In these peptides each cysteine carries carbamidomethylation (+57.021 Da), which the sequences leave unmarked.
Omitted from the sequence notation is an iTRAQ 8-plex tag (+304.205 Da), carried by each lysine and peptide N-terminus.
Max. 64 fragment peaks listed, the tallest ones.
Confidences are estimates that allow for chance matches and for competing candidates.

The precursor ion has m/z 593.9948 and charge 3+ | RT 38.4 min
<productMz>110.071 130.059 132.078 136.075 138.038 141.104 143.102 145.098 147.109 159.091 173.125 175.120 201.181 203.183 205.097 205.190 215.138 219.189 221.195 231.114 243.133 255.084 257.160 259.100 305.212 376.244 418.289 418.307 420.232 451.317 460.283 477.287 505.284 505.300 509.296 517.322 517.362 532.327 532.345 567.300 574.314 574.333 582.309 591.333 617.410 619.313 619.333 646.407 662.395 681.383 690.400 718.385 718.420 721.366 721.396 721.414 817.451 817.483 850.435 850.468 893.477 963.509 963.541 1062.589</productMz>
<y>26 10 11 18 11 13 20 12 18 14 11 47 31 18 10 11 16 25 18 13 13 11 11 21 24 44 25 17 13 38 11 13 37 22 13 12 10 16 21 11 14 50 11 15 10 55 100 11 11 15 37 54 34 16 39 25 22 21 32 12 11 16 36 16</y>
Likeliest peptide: AENVVLEFGGSVVR (0.99)
Modifications: only the fixed ones
Formula: C72[13C]7H130N21[15N]O24
Monoisotopic mass: 1778.9834 Da
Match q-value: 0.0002
Ions assigned: 175.120 [y1], 257.160 [y2-NH3], 305.212 [tag ion], 376.244 [b1], 460.283 [y4], 505.300 [b2], 574.333 [y6], 591.333 [a3], 619.333 [b3], 721.396 [y7], 817.483 [b5], 850.435 [y8], 963.541 [y9], 1062.589 [y10]

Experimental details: This sample is of Arachis hypogaea origin. Recorded for this sample: run type: fraction series; material: shell; extract: high-pH reversed-phase peptide fraction; itraq channels: mixed treatment conditions. Enzymatic digestion was performed using trypsin. Tandem mass spectra were obtained on TripleTOF 5600.